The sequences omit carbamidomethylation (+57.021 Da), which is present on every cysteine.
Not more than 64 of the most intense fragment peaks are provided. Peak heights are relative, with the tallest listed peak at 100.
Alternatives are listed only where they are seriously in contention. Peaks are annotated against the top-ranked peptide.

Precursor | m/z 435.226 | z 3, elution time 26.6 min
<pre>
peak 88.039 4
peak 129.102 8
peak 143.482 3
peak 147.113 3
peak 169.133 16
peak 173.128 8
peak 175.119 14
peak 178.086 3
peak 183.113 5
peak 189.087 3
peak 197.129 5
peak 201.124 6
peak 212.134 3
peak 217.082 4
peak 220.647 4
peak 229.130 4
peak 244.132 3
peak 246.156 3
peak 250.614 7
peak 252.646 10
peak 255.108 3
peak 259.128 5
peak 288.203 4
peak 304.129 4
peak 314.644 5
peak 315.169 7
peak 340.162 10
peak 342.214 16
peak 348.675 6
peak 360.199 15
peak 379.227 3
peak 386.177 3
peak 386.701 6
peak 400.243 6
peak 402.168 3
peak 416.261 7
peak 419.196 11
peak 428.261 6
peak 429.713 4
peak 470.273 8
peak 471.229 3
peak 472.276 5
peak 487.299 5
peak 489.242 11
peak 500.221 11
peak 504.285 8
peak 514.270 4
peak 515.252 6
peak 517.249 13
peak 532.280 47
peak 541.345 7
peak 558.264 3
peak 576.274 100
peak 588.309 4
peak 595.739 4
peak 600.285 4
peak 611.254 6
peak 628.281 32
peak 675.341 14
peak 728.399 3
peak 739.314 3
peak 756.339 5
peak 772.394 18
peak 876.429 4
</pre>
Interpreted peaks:
169.133	internal PV-CO
175.119	y1
189.087	internal SE-CO
197.129	internal PV
217.082	internal SE
229.130	y2-NH3
246.156	y2
315.169	b5++
360.199	y3
386.701	y7++
402.168	b3-NH3
419.196	b3
471.229	y4-H2O
489.242	y4
504.285	a4
514.270	b4-H2O
515.252	b4-NH3
532.280	b4
558.264	y5-H2O
576.274	y5
675.341	y6
728.399	b6
772.394	y7
Plausible peptides:
* [+42.0106]-KTM[+15.9949]IPVSENAR (toss-up)

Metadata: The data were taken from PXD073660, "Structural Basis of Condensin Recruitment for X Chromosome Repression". The sample derives from Caenorhabditis elegans. The study asks how the C. elegans dosage compensation condensin IDC is recruited to the X chromosomes and identifies SDC-3 as an adaptor binding the DPY-27 elbow. Purified recombinant condensin IDC subcomplexes and SDC-3 fragments were cross-linked with BS3 and analysed by cross-linking mass spectrometry to support cryo-EM structural modelling. Recorded for this sample: treatment: BS3 cross-linking; dose: 0.5 mM BS3; extract: in-gel trypsin digest of cross-linked bands. Protein digestion was performed with trypsin. Acquisition was done on Orbitrap Ascend.